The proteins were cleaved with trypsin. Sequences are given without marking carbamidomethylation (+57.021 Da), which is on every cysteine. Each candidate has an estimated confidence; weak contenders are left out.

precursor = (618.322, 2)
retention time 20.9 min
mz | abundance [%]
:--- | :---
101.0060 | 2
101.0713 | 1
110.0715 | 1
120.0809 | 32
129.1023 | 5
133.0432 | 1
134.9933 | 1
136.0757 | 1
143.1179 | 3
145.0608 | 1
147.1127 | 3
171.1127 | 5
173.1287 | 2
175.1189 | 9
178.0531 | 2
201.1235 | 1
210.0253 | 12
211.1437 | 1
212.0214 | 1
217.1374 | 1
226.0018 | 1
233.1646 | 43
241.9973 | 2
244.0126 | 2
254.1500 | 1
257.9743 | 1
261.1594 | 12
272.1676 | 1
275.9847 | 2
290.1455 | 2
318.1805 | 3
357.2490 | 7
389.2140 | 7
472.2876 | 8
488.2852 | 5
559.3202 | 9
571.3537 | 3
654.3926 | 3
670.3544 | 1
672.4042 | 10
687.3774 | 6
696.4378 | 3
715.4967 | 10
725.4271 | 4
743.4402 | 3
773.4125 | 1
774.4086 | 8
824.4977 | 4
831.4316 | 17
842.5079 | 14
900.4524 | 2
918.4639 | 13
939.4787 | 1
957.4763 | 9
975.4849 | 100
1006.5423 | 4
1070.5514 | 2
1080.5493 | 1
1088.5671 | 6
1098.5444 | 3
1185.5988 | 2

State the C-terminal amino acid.
Residue: arginine (R).

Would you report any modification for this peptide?
Negative.

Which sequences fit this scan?
  FLGSGSQAVVDR, 99%

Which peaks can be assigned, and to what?
175.1189: y1 | 290.1455: y2 | 389.2140: y3 | 488.2852: y4 | 559.3202: y5 | 687.3774: y6 | 774.4086: y7 | 831.4316: y8 | 918.4639: y9 | 975.4849: y10 | 1088.5671: y11 | 261.1594: b2 | 318.1805: b3 | 670.3544: y6-17 | 900.4524: y9-18 | 957.4763: y10-18 | 1070.5514: y11-18 | 233.1646: a2 | 143.1179: int LG-28 | 145.0608: int GS | 171.1127: int LG | 101.0713: Imm-Q | 120.0809: Imm-F

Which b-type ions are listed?
b2 and b3.